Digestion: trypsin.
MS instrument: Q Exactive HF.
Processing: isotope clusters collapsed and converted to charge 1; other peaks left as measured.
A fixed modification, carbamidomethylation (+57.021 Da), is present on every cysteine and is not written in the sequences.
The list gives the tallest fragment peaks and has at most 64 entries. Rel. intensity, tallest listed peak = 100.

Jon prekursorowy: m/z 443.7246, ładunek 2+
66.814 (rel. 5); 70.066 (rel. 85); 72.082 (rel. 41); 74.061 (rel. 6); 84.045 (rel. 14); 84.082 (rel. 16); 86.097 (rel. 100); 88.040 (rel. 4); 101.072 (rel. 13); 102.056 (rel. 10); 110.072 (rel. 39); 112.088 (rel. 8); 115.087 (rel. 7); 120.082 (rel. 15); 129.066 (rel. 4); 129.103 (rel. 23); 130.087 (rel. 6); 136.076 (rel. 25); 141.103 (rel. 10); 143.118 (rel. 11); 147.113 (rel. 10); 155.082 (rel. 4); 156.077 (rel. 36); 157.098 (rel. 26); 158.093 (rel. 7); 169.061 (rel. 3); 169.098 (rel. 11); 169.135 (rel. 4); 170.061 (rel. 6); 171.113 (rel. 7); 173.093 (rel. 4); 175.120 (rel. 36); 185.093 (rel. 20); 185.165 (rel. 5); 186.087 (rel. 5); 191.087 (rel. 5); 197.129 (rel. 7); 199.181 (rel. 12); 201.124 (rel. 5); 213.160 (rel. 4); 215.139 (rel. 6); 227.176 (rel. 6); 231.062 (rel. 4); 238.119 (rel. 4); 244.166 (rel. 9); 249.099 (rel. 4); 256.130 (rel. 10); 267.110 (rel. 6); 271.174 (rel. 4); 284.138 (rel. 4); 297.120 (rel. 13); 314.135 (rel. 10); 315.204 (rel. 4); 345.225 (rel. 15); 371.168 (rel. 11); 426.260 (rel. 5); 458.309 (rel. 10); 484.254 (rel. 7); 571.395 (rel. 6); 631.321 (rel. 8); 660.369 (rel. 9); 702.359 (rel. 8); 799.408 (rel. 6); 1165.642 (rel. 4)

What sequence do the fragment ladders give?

Precursor record: m/z 443.7246 | charge 2+ | neutral mass 885.435 Da.

From the C-terminus, the y series, with water plus one proton (19.018) as its origin:
y1 156.077: +137.059 = H
y2 284.138: +128.061 = Q
y3 371.168: +87.030 = S
y4 484.254: +113.086 = L/I
y5 631.321: +147.067 = F
y6 702.359: +71.038 = A
y7 799.408: +97.049 = P
What remains between the final y ion and the whole peptide (MH+)? 87.03 = S

b series, N-terminal residue first, counted from a proton (1.007):
b2 185.093: +184.086 = a gap, perhaps P + S
b3 256.130: +71.037 = A

The assignment is SPAFLSQH, and calculation gives its mass as 885.434 Da. These steps cannot tell L from I.

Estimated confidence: very high
Fragment assignments:
ion	m/z
P immonium	70.07
Q-NH3 immonium	84.05
L/I immonium	86.10
Q immonium	101.07
H immonium	110.07
F immonium	120.08
internal PA-CO	141.10
y1+	156.08
a2+	157.10
internal PA	169.10
b2+	185.09
internal LS	201.12
b3-H2O+	238.12
b3+	256.13
y2-NH3+	267.11
y2+	284.14
y3+	371.17
y4+	484.25
y5+	631.32
y6+	702.36
y7+	799.41